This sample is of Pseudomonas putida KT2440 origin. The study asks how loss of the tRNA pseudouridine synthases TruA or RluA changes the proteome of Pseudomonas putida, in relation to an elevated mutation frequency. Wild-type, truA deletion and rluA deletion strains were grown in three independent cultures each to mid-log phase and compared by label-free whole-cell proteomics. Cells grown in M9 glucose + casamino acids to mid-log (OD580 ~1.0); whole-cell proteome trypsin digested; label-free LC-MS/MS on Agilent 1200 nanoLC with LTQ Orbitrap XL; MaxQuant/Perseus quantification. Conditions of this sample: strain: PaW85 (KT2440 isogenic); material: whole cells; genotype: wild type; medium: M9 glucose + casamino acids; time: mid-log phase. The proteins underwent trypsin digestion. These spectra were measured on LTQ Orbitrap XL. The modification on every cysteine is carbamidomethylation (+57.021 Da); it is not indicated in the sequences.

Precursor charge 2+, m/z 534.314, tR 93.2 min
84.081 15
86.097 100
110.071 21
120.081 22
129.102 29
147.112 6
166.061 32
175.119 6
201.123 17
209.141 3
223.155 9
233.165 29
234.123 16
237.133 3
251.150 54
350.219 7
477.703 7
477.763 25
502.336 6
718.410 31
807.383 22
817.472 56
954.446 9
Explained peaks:
86.097	imm(L/I)
110.071	imm(H)
175.119	y1
201.123	int VT
209.141	int HV-CO
223.155	a2
237.133	int HV
251.150	b2
350.219	b3
477.763	y8++
502.336	y4
718.410	y6
817.472	y7
Proposed peptide: IHVTDTILR (confidence 0.99)
Elemental formula: C47H82N14O14; Calculated mass: 1066.6135 Da; Cleavages seen: 5 of 8; Protein's organism: Pseudomonas putida; Observed mass: 1066.613 Da